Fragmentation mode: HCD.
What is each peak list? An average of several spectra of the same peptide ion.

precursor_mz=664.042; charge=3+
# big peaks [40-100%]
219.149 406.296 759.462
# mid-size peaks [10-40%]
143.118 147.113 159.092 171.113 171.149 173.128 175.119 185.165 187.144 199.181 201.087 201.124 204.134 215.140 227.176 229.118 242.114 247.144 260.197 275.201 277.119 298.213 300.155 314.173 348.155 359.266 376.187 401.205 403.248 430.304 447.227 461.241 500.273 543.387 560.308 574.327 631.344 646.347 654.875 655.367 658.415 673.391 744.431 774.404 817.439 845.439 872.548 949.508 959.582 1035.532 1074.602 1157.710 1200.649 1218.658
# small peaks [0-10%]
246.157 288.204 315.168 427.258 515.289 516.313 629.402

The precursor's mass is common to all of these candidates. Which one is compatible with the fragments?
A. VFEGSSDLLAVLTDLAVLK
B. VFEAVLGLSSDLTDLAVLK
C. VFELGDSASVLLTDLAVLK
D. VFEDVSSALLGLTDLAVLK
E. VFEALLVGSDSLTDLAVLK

Candidate E: VFEALLVGSDSLTDLAVLK. How many b and y ions match? 10 for A, 12 for B, 10 for C, 10 for D and 16 for E.

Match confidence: 99%
What each peak is:
147.113  y1
260.197  y2
359.266  y3
430.304  y4
543.387  y5
658.415  y6
759.462  y7
872.548  y8
959.582  y9
1074.602  y10
1218.658  y12
247.144  b2
376.187  b3
447.227  b4
560.308  b5
673.391  b6
1200.649  y12-H2O
219.149  a2
143.118  internal AV-CO
171.113  internal AV
173.128  internal SL-CO
187.144  internal LT-CO
199.181  internal LL-CO
201.087  internal EA
201.124  internal SL
215.140  internal LT
227.176  internal LL
229.118  internal DL
277.119  internal FE
298.213  internal ALL
300.155  internal DLA
314.173  internal EAL
348.155  internal FEA
401.205  internal TDLA
427.258  internal EALL
461.241  internal FEAL